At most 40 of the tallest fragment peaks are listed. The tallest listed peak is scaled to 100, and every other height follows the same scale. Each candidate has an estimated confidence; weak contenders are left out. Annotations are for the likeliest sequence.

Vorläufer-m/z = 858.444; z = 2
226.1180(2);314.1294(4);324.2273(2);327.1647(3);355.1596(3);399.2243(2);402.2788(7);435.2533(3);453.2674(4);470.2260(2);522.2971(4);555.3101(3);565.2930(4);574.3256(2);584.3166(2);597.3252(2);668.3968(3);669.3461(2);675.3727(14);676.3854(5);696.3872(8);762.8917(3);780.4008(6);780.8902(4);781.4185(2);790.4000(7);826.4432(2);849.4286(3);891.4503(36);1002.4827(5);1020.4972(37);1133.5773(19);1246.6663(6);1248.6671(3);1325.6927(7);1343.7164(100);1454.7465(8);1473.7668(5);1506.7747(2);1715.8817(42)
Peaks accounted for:
y3 402.2788
y5 574.3256
y6 675.3727
y7 790.4000
y8 891.4503
y9 1020.4972
y10 1133.5773
y11 1246.6663
y12 1343.7164
y14++ 780.4008
b5 470.2260
b7 696.3872
y9-H2O 1002.4827
y12-H2O 1325.6927
y13-H2O 1454.7465
b3-H2O 226.1180
b4-H2O 355.1596
b6-H2O 565.2930
a7 668.3968
p-H2O++ 849.4286
p 1715.8817
int(PLL) 324.2273
int(EPLL) 453.2674
int(PLLETD) 669.3461
First choice: GVSEPLLETDTGDKVR
Probability correct: 99%
Chemical formula: C72H122N20O28 | Intensity explained: 87% | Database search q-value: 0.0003 | Protein: Lysosomal alpha-mannosidase (Man2b1, O09159) | Location: 825-840 | Taxon: Mus musculus | Order not fixed by the main ion series: G1-V2, S3-E4, G12-D13, K14-R16

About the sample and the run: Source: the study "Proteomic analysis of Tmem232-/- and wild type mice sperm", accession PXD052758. Species of origin: Mus musculus. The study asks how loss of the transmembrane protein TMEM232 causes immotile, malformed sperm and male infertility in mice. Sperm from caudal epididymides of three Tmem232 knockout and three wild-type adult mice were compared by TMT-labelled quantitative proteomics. Sample details: material: sperm from caudal epididymis; time: 8 weeks old; multiplexed genotypes: Tmem232 knockout and wild type. Digestion of the proteins employed trypsin. The mass spectrometer was timsTOF Pro. The peak lists were processed by MaxQuant, which moves fragments of known charge to their 1+ m/z.